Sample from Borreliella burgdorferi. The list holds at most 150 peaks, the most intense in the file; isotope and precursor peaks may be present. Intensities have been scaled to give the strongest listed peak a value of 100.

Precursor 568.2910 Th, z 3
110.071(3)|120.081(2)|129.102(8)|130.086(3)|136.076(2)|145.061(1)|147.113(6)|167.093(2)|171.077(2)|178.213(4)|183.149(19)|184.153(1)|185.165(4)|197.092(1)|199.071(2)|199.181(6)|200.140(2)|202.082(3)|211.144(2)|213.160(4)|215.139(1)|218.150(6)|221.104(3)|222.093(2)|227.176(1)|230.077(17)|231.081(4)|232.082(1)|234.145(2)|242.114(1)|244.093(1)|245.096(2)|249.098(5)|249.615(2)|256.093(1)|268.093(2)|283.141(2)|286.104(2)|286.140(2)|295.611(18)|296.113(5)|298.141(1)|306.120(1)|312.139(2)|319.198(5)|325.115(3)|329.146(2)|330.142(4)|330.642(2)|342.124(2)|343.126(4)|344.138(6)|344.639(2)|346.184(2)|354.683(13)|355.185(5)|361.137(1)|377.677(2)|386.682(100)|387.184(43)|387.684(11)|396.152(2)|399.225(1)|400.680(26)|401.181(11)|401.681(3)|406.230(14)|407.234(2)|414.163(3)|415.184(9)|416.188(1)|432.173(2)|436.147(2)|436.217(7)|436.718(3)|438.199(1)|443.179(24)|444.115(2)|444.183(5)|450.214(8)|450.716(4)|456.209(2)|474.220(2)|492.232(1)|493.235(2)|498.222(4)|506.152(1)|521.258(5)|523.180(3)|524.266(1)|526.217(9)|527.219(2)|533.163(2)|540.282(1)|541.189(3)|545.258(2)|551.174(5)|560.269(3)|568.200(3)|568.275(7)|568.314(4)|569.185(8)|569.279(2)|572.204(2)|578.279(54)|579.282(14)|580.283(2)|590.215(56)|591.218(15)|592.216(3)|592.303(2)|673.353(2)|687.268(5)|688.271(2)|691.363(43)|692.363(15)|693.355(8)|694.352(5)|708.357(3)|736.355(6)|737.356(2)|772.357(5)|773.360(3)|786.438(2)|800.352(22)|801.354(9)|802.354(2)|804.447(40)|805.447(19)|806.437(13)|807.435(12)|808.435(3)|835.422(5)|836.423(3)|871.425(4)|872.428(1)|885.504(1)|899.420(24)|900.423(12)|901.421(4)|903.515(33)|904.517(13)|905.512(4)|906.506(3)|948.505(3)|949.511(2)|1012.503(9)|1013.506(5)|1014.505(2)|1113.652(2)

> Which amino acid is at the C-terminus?
K, lysine.

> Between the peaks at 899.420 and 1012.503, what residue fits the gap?
Gap 113.083: leucine or isoleucine (L/I), residue mass 113.084.

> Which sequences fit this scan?
[-17.0265]-QHGHM[+15.9949]PIVLIGDSTAK, probability 99%

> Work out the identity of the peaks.
110.07 (imm H) | 129.10 (y1-H2O) | 130.09 (y1-NH3) | 147.11 (y1) | 183.15 (PI-CO internal) | 184.15 (PI-CO internal isotope) | 185.17 (IV-CO internal) | 199.18 (LI-CO internal) | 200.14 (y2-H2O) | 211.14 (PI internal) | 213.16 (IV internal) | 218.15 (y2) | 221.10 (a2) | 222.09 (b4 2+) | 227.18 (LI internal) | 245.10 (M[+15.9949]P internal) | 249.10 (b2) | 286.14 (IGD internal) | 295.61 (b5 2+) | 296.11 (b5 2+ isotope) | 306.12 (b3) | 319.20 (y3) | 342.12 (GHM[+15.9949] internal) | 344.14 (b6 2+) | 344.64 (b6 2+ isotope) | 346.18 (y7 2+) | 361.14 (GDST internal) | 399.23 (LIGD internal) | 400.68 (b7 2+) | 401.18 (b7 2+ isotope) | 401.68 (b7 2+ 2nd isotope) | 406.23 (y4) | 407.23 (y4 isotope) | 415.18 (a4) | 416.19 (a4 isotope) | 443.18 (b4) | 444.18 (b4 isotope) | 450.21 (b8 2+) | 450.72 (b8 2+ isotope) | 521.26 (y5) | 526.22 (b5-CH4SO) | 527.22 (b5-CH4SO isotope) | 560.27 (y6-H2O) | 572.20 (b5-H2O) | 578.28 (y6) | 579.28 (y6 isotope) | 580.28 (y6 2nd isotope) | 590.22 (b5) | 591.22 (b5 isotope) | 592.22 (b5 2nd isotope) | 673.35 (y7-H2O) | 687.27 (b6) | 688.27 (b6 isotope) | 691.36 (y7) | 692.36 (y7 isotope) | 693.36 (y7 2nd isotope) | 694.35 (y7 3rd isotope) | 736.36 (b7-CH4SO) | 737.36 (b7-CH4SO isotope) | 772.36 (a7) | 773.36 (a7 isotope) | 786.44 (y8-H2O) | 800.35 (b7) | 801.35 (b7 isotope) | 802.35 (b7 2nd isotope) | 804.45 (y8) | 805.45 (y8 isotope) | 806.44 (y8 2nd isotope) | 807.44 (y8 3rd isotope) | 835.42 (b8-CH4SO) | 836.42 (b8-CH4SO isotope) | 871.43 (a8) | 872.43 (a8 isotope) | 885.50 (y9-H2O) | 899.42 (b8) | 900.42 (b8 isotope) | 901.42 (b8 2nd isotope) | 903.52 (y9) | 904.52 (y9 isotope) | 905.51 (y9 2nd isotope) | 906.51 (y9 3rd isotope) | 948.51 (b9-CH4SO) | 949.51 (b9-CH4SO isotope) | 1012.50 (b9) | 1013.51 (b9 isotope) | 1014.51 (b9 2nd isotope) | 1113.65 (y11)